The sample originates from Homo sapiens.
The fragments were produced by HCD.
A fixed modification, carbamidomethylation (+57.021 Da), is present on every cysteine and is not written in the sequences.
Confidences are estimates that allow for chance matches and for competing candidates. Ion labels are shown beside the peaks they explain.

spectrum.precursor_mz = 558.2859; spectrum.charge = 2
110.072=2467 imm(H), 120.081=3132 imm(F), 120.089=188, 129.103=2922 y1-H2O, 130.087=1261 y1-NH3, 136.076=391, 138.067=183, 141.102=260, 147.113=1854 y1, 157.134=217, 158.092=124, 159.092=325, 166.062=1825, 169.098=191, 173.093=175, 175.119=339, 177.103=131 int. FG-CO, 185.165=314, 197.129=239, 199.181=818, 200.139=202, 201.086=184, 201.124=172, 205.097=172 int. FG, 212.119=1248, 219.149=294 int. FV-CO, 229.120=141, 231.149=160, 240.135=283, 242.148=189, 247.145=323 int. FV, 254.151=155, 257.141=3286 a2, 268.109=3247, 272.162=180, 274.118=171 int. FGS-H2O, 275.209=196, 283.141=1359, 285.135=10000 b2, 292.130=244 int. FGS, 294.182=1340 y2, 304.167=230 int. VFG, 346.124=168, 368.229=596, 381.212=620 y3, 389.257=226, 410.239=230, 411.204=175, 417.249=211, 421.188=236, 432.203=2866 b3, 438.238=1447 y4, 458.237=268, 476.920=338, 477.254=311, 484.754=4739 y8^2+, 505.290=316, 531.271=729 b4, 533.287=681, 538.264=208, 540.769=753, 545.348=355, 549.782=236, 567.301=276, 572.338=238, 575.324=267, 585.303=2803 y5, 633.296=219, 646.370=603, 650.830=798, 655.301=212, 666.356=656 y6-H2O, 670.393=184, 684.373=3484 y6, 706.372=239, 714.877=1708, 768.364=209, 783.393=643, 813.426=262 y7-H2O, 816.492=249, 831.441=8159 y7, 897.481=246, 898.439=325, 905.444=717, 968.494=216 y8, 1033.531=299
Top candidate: FHFVFGSFK
Assignment confidence: near certain, 99%
Lower-ranked matches: none
PTMs: none | Theoretical neutral mass: 1114.5600 Da | Share of listed intensity explained: 67% | Protein match: EP300-interacting inhibitor of differentiation 3 (EID3, Q8N140) | Organism: Homo sapiens | Neutral mass: 1114.557 Da | Residues whose order the peaks leave open: none